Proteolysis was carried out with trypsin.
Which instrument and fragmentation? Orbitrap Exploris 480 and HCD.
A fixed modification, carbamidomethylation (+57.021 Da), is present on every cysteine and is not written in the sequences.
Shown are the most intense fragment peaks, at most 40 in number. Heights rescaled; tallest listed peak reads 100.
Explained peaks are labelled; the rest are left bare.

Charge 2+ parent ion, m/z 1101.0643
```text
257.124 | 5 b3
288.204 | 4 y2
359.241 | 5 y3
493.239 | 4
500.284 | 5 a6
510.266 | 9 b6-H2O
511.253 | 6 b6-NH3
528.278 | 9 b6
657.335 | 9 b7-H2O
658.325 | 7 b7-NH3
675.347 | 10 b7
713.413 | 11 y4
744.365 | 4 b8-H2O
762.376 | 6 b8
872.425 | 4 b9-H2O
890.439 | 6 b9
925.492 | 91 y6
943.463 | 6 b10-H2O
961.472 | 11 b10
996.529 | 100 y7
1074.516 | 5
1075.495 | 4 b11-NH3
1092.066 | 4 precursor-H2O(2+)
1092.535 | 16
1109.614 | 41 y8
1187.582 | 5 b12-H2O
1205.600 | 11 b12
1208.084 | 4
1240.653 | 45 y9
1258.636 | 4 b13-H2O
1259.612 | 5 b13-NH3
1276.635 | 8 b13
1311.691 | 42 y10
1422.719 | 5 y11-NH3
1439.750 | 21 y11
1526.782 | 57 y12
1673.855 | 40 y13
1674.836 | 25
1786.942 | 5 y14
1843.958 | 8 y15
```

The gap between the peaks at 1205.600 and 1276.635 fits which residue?
Gap: 71.035 | Match: alanine (A) | Residue mass: 71.037

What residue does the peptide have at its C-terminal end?
R, that is, arginine.

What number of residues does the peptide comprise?
Number of residues: 19.

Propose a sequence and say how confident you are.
{"GQATGLFSQAMIAPDK[Biotin]AIR": "fairly confident"}